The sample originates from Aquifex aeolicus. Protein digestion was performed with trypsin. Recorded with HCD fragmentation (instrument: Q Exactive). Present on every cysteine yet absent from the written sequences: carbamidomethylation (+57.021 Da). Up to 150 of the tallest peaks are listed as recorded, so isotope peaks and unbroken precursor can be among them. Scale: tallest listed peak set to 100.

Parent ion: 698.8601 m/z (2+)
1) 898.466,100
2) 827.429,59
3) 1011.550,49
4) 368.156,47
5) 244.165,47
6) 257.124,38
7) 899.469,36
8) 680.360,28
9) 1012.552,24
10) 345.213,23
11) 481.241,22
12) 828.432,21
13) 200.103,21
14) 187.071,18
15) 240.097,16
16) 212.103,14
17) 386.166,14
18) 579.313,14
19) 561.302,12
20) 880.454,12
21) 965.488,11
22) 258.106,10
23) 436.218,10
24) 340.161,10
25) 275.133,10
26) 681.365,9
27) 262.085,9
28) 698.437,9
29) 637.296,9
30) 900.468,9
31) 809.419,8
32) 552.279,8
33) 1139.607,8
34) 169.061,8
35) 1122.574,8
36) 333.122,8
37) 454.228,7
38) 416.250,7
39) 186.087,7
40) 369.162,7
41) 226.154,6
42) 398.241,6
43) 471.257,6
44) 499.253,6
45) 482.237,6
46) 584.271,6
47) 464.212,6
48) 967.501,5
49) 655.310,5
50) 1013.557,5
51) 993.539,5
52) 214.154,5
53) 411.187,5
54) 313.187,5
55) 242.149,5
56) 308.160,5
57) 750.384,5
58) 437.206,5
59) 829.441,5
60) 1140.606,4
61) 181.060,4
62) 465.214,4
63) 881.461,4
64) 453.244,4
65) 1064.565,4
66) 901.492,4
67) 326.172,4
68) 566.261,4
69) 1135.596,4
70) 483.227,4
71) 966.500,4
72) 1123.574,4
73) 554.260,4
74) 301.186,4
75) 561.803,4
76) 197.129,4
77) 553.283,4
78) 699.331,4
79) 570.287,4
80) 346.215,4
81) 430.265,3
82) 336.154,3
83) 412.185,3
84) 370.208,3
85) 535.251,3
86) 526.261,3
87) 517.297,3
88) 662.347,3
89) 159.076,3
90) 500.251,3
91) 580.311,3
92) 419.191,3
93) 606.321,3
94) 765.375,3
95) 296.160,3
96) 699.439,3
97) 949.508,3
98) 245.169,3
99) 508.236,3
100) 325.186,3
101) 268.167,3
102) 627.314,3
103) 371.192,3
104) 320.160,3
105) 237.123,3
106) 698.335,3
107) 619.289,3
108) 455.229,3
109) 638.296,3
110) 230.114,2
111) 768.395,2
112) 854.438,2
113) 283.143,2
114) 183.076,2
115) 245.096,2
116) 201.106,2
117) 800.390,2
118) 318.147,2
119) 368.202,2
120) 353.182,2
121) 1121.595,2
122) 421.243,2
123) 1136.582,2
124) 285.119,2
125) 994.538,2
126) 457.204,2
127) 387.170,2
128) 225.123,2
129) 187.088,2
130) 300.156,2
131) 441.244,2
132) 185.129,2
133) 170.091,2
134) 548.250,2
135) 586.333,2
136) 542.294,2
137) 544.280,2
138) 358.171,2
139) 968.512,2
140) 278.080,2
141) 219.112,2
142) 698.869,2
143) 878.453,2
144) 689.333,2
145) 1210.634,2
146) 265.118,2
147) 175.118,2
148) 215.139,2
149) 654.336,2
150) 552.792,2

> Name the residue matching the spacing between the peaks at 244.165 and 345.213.
The peaks are 101.048 apart, matching threonine (T) with residue mass 101.048.

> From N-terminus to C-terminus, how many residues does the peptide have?
13 residues.

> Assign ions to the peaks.
* 159.076 = a2
* 169.061 = b2-H2O
* 185.129 = internal-LA
* 187.071 = b2
* 200.103 = internal-AQ
* 201.106 = internal-AQ+i
* 214.154 = internal-QL-CO
* 219.112 = internal-AF
* 226.154 = y2-H2O
* 230.114 = a3
* 237.123 = internal-TY-CO
* 240.097 = b3-H2O
* 242.149 = internal-QL
* 244.165 = y2
* 245.169 = y2+i
* 257.124 = internal-GAQ
* 258.106 = b3
* 265.118 = internal-TY
* 313.187 = internal-AQL
* 318.147 = internal-TYA-H2O
* 320.160 = internal-AFT
* 336.154 = internal-TYA
* 345.213 = y3
* 346.215 = y3+i
* 358.171 = a4
* 368.156 = b4-H2O
* 369.162 = b4-H2O+i
* 370.208 = internal-GAQL
* 386.166 = b4
* 387.170 = b4+i
* 398.241 = y4-H2O
* 412.185 = internal-FTY
* 416.250 = y4
* 437.206 = internal-TYAT
* 471.257 = a5
* 481.241 = b5-H2O
* 483.227 = internal-AFTY
* 499.253 = b5
* 542.294 = a6
* 552.279 = b6-H2O
* 553.283 = b6-H2O+i
* 561.302 = y5-H2O
* 570.287 = b6
* 579.313 = y5
* 662.347 = y6-H2O
* 680.360 = y6
* 681.365 = y6+i
* 800.390 = b8-H2O
* 809.419 = y7-H2O
* 827.429 = y7
* 828.432 = y7+i
* 829.441 = y7+2i
* 880.454 = y8-H2O
* 881.461 = y8-H2O+i
* 898.466 = y8
* 899.469 = y8+i
* 900.468 = y8+2i
* 993.539 = y9-H2O
* 994.538 = y9-H2O+i
* 1011.550 = y9
* 1012.552 = y9+i
* 1013.557 = y9+2i
* 1121.595 = y10-H2O
* 1122.574 = y10-NH3
* 1123.574 = y10-NH3+i
* 1139.607 = y10
* 1140.606 = y10+i

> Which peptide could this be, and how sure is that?
EGAQLAFTYATPK
Estimated probability: 99%

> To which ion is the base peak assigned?
m/z 898.466 = y8; the last 8 residues (AFTYATPK), charge 1+.

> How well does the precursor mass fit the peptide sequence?
By calculation the m/z is 698.8590, which means an error of +1.6 ppm.